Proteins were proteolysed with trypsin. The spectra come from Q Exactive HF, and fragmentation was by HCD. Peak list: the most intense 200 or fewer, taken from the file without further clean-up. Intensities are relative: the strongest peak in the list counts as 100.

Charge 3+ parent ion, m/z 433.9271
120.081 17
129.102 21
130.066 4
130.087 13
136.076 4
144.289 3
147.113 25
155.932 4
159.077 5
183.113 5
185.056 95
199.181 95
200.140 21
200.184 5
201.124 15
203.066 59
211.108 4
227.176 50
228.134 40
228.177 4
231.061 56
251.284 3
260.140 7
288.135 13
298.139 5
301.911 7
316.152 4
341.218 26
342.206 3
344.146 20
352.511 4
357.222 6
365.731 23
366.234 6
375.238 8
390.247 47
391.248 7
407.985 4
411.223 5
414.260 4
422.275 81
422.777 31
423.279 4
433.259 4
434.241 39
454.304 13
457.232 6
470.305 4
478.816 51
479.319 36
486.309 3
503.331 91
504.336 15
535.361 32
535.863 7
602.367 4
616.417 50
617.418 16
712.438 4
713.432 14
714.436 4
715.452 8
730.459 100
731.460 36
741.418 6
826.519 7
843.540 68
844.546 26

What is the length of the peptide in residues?
11 residues.

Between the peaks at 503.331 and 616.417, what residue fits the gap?
The separation is 113.086, consistent with leucine or isoleucine (L/I) at residue mass 113.084.

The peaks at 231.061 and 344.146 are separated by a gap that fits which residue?
It works out to 113.085, which fits leucine or isoleucine (L/I) (residue mass 113.084).

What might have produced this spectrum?
DDLILNIISRK [0.99]

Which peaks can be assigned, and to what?
y1-H2O+ at 129.102 | y1-NH3+ at 130.087 | y1+ at 147.113 | internal-IS-H2O at 183.113 | internal-LI-CO at 199.181 | internal-LN-CO at 200.140 | internal-LI-CO isotope at 200.184 | internal-IS at 201.124 | a2+ at 203.066 | internal-LI at 227.176 | internal-LN at 228.134 | internal-LI isotope at 228.177 | b2+ at 231.061 | a3+ at 316.152 | internal-ILN at 341.218 | internal-DLI at 342.206 | b3+ at 344.146 | y6-NH3++ at 357.222 | y6++ at 365.731 | y6++ isotope at 366.234 | y3+ at 390.247 | y3+ isotope at 391.248 | y7++ at 422.275 | y7++ isotope at 422.777 | y7++ 2nd isotope at 423.279 | internal-LILN at 454.304 | b4+ at 457.232 | y8-NH3++ at 470.305 | y8++ at 478.816 | y8++ isotope at 479.319 | y4-NH3+ at 486.309 | y4+ at 503.331 | y4+ isotope at 504.336 | y9++ at 535.361 | y9++ isotope at 535.863 | y5+ at 616.417 | y5+ isotope at 617.418 | y6-NH3+ at 713.432 | y6-NH3+ isotope at 714.436 | y6+ at 730.459 | y6+ isotope at 731.460 | y7-NH3+ at 826.519 | y7+ at 843.540 | y7+ isotope at 844.546

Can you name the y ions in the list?
y1, y3, y4, y5, y6, y7, y8 and y9.